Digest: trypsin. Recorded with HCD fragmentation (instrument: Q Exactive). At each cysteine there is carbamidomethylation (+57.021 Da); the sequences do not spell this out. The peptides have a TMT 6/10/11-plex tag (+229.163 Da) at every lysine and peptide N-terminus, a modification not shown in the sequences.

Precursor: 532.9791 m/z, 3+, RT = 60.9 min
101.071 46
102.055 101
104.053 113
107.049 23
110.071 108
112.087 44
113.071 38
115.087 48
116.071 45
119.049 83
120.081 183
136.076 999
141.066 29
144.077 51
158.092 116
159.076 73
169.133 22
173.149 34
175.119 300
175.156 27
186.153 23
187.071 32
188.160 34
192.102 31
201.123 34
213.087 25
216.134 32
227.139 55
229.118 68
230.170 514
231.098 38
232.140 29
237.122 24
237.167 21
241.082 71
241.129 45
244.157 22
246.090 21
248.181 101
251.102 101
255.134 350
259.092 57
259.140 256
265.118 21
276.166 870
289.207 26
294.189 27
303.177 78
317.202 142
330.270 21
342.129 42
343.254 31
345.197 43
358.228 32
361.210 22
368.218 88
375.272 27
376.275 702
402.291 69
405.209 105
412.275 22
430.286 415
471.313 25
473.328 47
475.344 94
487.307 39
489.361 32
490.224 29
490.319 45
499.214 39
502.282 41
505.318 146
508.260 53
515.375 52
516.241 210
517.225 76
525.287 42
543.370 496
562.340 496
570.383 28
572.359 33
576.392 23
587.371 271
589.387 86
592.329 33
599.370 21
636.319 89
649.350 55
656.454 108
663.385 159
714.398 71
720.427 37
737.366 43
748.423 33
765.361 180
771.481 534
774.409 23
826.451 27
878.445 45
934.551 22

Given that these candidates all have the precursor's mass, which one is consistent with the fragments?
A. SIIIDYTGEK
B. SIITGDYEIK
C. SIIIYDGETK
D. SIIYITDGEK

The answer is A. b and y ion matches: 11 for A, 5 for B, 7 for C and 6 for D.

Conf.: secure, 99%
Labelled peaks:
| m/z | ion |
|---|---|
| 376.28 | y1 +K |
| 505.32 | y2 +E |
| 562.34 | y3 +G |
| 663.39 | y4 +T |
| 826.45 | y5 +Y |
| 317.20 | b1 +S |
| 430.29 | b2 +I |
| 543.37 | b3 +I |
| 656.45 | b4 +I |
| 771.48 | b5 +D |
| 934.55 | b6 +Y |
| 487.31 | y2-H2O |
| 244.16 | y2-H2O++ |
| 412.28 | b2-H2O |
| 289.21 | a1 |
| 402.29 | a2 |
| 515.38 | a3 |
| 141.07 | internal-TG-H2O |
| 159.08 | internal-TG |
| 187.07 | internal-GE |
| 201.12 | internal-ID-CO |
| 229.12 | internal-ID |
| 237.12 | internal-YT-CO |
| 265.12 | internal-YT |
| 102.06 | imm(E) |
| 136.08 | imm(Y) |
| 230.17 | whole tag |
Probable second peptide in the scan: ASNFVLASSIK (3+, m/z 532.32): y2 489.36, b3 502.28, y3 576.39, b4 649.35, b5 748.42